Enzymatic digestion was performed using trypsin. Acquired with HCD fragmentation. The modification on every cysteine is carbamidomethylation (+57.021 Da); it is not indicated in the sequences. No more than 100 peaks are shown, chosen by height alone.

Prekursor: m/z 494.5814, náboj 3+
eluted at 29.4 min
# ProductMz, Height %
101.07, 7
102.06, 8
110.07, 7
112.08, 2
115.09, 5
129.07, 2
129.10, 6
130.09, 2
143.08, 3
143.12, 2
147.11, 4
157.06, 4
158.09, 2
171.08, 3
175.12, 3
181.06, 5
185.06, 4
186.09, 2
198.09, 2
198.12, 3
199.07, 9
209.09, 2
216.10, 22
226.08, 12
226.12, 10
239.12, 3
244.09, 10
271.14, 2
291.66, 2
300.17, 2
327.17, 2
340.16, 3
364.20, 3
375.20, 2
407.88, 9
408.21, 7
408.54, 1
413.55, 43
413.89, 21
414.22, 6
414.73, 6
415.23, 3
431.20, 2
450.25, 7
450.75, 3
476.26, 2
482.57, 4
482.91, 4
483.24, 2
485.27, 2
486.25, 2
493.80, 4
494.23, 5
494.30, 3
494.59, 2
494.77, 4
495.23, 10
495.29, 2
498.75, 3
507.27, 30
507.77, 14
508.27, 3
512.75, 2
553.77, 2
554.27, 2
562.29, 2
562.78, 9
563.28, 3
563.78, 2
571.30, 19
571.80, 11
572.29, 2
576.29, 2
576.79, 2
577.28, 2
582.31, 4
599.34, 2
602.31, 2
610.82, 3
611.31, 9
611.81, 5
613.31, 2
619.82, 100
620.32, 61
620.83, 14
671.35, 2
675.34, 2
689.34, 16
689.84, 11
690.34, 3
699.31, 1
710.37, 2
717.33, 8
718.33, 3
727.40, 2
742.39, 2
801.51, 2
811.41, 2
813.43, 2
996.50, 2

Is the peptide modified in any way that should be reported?
Nope.

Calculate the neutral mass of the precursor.
1480.722 Da; that is (m/z − 1.00728) times 3.

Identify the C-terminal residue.
R (arginine).

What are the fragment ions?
[(175.12, "y1 +R"), (599.34, "y5"), (300.17, "y5(2+)"), (727.40, "y7 +GA"), (364.20, "y7(2+)"), (414.73, "y8(2+) +T"), (450.25, "y9(2+) +A"), (507.27, "y10(2+) +N"), (571.30, "y11(2+) +Q"), (619.82, "y12(2+) +P"), (413.55, "y12(3+)"), (244.09, "b2 +NE"), (158.09, "y1-NH3"), (582.31, "y5-NH3"), (291.66, "y5-NH3(2+)"), (710.37, "y7-NH3"), (811.41, "y8-NH3"), (996.50, "y10-NH3"), (498.75, "y10-NH3(2+)"), (562.29, "y11-H2O(2+)"), (562.78, "y11-NH3(2+)"), (610.82, "y12-H2O(2+)"), (611.31, "y12-NH3(2+)"), (675.34, "y13-H2O(2+)"), (226.08, "b2-H2O"), (216.10, "a2"), (129.07, "int. GA"), (186.09, "int. NA"), (198.12, "int. PQ-CO"), (226.12, "int. PQ"), (340.16, "int. PQN"), (101.07, "imm Q"), (102.06, "imm E"), (413.89, "y12(3+)+i"), (414.22, "y12(3+)+2i"), (415.23, "y8(2+)+i"), (450.75, "y9(2+)+i"), (507.77, "y10(2+)+i"), (508.27, "y10(2+)+2i"), (563.28, "y11-NH3(2+)+i"), (563.78, "y11-NH3(2+)+2i"), (571.80, "y11(2+)+i"), (611.81, "y12-NH3(2+)+i"), (620.32, "y12(2+)+i"), (620.83, "y12(2+)+2i")]

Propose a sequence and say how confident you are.
NEPQNATGAPGRNR - 99%